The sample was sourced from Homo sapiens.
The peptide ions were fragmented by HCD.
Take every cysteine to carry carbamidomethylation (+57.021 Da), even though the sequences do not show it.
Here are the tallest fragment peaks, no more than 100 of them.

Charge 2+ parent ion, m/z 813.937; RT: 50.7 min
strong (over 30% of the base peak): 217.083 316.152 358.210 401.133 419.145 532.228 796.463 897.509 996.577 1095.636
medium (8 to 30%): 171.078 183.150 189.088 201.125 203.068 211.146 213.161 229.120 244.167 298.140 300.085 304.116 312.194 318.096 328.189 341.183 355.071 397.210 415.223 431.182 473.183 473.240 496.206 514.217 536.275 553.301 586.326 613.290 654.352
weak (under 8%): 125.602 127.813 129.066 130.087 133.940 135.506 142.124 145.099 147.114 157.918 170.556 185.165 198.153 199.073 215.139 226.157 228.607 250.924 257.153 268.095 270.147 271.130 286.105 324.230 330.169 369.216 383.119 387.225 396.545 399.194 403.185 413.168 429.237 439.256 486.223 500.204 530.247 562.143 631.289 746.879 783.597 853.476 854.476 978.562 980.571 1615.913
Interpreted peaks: 147.114 = y1 +K, 244.167 = y2 +P, 358.210 = y3 +N, 473.240 = y4 +D, 586.326 = y5 +I, 796.463 = y7 +PI, 897.509 = y8 +T, 996.577 = y9 +V, 1095.636 = y10 +V, 217.083 = b2 +TD, 304.116 = b3 +S, 419.145 = b4 +D, 532.228 = b5 +L, 631.289 = b6 +V, 130.087 = y1-NH3, 226.157 = y2-H2O, 341.183 = y3-NH3, 978.562 = y9-H2O, 199.073 = b2-H2O, 286.105 = b3-H2O, 401.133 = b4-H2O, 514.217 = b5-H2O, 613.290 = b6-H2O, 189.088 = a2, 183.150 = PI-CO internal, 185.165 = LV-CO internal, 201.125 = VT internal, 203.068 = DS internal, 211.146 = PI internal, 213.161 = LV internal, 229.120 = DL internal, 298.140 = SDL-H2O internal, 300.085 = DSD-H2O internal, 312.194 = TPI internal, 316.152 = SDL internal, 318.096 = DSD internal, 324.230 = PII internal, 328.189 = DLV internal, 415.223 = SDLV internal, 431.182 = DSDL internal, 439.256 = PIID internal, 553.301 = PIIDN internal
Top hit: TDSDLVVTPIIDNPK
How sure: 99%
Mods: none; Calculated monoisotopic mass: 1625.8512 Da; Matched intensity: 80%; Bonds covered: 12 of 14; From protein: Serine/threonine-protein kinase ULK4 (ULK4, Q96C45); Species: Homo sapiens; Neutral mass: 1625.859 Da